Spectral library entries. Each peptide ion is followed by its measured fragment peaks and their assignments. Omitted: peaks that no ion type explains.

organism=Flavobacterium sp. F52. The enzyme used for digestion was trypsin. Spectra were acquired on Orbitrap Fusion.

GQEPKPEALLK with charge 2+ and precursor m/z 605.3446
260.198:9 <y2>
298.102:7 <b3-NH3>
315.130:10 <b3>
355.196:3 <internal EPK>
395.152:3 <b4-NH3>
411.219:14 <internal PEAL>
444.315:8 <y4>
448.282:30 <y8++>
503.796:40 <y9-H2O++>
512.801:9 <y9++>
523.288:12 <b10-H2O++>
524.302:12 <internal PEALL>
568.321:5 <y10-NH3++>
576.830:4 <y10++>
596.339:5 <precursor-H2O++>
596.832:18 <precursor-NH3++>
636.365:33 <internal PKPEAL>
670.410:100 <y6>
798.507:10 <y7>
820.388:4 <b8-NH3>
837.406:31 <b8>
895.559:85 <y8>
922.493:6 <a9>
933.460:7 <b9-NH3>
950.490:26 <b9>
1006.587:5 <y9-H2O>
1024.603:16 <y9>
1063.580:4 <b10>
Conf.: 99%